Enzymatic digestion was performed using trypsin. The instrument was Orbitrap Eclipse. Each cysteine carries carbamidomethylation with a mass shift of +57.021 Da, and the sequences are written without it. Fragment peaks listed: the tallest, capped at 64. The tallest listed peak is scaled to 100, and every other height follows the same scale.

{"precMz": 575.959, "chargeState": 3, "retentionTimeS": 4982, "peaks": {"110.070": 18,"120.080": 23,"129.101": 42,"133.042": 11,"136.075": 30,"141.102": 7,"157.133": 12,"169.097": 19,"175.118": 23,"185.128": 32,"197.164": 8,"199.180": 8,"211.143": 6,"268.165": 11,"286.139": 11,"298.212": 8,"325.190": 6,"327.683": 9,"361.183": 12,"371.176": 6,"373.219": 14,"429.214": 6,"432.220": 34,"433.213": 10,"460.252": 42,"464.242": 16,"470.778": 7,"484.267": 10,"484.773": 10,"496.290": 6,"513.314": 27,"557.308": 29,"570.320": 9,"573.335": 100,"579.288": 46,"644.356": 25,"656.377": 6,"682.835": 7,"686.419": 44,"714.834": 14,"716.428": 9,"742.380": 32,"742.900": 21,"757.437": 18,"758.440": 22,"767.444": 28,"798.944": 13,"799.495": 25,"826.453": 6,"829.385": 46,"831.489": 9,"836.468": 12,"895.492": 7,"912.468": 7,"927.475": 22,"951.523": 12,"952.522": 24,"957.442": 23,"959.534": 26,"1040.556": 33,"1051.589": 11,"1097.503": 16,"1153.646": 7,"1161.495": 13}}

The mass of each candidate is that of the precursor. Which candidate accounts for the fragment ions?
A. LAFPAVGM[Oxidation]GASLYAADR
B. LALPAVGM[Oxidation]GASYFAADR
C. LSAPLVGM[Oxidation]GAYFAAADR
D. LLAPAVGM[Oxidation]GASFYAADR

LALPAVGM[Oxidation]GASYFAADR, labeled B. Matched ions (b and y): 5 for A, 11 for B, 3 for C and 9 for D.

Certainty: 99%
Labelled peaks: y_1 +R 175.118; y_3 +AD 361.183; y_4 +A 432.220; y_5 +F 579.288; y_7 +SY 829.385; y_9 +GA 957.442; y_11 +GM[Oxidation] 1161.495; y_14++ +PAV 714.834; b_2 +LA 185.128; b_3 +L 298.212; b_9 826.453; y_11-CH4SO 1097.503; y_14-CH4SO++ 682.835; a_2 157.133; PAV internal 268.165; PAVG internal 325.190; Imm-F 120.080; Imm-Y 136.075
Probably mixed in: KIGDLFVGHLMPQLR (3+, m/z 575.33): y_4 513.314; y_5 644.356; y_6 757.437; y_8 951.523